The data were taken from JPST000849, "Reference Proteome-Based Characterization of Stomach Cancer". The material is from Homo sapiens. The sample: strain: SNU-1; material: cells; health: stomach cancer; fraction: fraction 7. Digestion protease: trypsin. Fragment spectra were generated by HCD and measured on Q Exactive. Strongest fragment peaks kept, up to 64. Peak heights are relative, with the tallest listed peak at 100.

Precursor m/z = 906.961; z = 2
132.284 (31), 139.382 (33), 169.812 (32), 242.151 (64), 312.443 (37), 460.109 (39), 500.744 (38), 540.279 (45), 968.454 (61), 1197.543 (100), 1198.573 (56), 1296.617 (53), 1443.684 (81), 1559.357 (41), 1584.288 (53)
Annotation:
| m/z | ion |
|---|---|
| 540.28 | y(5)+ |
| 968.45 | y(8)+ |
| 1197.54 | y(10)+ |
| 1296.62 | y(11)+ |
| 1443.68 | y(12)+ |
| 242.15 | b(3)+ |
Best candidate: GAIQFVTQYQHSSGQR[Label:13C(6)]
Estimated probability: 90%
Mods: a heavy SILAC label on R16; Elemental formula: C72[13C]6H119N25O25; Backbone bonds with an ion: 6 of 15; Organism: Homo sapiens; Neutral mass: 1811.907 Da; Order not fixed by the main ion series: G1-I3, T7-Q8, Y9-H11, S12-R16